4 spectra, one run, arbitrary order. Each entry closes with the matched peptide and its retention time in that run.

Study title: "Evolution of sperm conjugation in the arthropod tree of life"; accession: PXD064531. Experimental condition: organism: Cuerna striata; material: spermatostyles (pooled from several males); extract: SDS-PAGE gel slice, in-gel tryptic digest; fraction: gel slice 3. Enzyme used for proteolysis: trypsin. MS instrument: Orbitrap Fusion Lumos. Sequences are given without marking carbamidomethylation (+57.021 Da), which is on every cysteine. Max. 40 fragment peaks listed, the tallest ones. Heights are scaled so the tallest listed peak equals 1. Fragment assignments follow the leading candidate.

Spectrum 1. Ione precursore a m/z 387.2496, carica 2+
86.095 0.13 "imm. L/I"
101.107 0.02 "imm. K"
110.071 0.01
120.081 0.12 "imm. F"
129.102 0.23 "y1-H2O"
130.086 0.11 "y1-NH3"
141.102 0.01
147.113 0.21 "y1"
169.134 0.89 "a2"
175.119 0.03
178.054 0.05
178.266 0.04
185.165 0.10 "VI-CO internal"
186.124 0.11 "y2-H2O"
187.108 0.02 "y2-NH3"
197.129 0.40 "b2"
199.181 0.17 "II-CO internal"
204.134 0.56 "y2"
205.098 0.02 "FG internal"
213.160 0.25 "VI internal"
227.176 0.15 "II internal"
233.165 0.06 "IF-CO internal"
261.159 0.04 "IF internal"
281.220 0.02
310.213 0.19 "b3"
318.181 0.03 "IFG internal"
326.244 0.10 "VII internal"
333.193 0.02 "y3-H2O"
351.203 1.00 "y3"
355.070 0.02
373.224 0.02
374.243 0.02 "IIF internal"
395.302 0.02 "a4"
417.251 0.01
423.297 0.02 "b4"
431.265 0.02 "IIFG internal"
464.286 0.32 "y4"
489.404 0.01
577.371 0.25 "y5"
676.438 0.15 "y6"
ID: PVIIFGK [near certain, 99%]
Eluted at 68.2 min

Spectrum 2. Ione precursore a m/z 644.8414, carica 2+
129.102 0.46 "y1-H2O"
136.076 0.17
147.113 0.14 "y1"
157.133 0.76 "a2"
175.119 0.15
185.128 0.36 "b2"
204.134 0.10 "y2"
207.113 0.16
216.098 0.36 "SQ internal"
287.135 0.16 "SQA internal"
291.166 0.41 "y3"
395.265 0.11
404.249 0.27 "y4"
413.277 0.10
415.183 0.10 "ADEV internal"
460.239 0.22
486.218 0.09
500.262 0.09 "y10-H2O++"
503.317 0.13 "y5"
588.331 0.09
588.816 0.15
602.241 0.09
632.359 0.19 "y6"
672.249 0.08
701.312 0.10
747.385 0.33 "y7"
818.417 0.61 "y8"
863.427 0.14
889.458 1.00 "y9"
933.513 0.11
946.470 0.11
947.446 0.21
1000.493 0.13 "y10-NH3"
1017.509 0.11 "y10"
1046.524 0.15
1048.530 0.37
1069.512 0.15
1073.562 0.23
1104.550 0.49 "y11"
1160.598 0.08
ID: AISQAADEVISGK [near certain, 99%]
Eluted at 59.2 min

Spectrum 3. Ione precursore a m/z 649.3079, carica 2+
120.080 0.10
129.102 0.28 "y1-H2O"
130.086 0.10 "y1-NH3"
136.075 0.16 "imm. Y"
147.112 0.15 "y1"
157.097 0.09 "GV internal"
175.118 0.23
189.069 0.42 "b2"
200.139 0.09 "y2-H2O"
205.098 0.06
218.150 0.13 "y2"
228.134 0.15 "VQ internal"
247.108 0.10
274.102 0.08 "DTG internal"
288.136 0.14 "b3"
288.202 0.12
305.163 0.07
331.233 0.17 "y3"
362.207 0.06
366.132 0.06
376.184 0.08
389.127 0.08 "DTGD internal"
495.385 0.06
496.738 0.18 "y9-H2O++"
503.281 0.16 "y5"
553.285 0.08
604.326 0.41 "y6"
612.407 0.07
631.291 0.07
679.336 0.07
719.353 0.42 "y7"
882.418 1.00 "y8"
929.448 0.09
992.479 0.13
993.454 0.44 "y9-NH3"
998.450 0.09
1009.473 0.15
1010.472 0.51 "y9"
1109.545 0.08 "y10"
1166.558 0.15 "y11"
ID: MGVQYDTGDLAK [near certain, 99%]
Eluted at 59.3 min

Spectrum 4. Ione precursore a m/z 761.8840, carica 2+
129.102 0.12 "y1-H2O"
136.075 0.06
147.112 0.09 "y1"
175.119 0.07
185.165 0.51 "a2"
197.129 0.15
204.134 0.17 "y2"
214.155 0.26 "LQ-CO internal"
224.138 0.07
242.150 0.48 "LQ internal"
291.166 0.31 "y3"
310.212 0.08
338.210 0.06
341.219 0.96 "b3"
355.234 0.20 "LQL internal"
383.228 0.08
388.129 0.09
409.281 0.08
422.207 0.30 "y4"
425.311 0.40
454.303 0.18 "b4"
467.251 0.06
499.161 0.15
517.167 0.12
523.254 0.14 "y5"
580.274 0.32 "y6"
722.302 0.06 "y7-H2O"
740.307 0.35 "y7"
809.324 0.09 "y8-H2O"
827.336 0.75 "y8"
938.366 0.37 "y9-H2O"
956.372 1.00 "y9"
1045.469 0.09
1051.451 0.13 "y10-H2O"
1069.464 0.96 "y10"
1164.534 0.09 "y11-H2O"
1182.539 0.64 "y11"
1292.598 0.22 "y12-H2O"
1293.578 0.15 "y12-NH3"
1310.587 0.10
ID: VLQLIESCGTMSGK [near certain, 99%]
Eluted at 71.5 min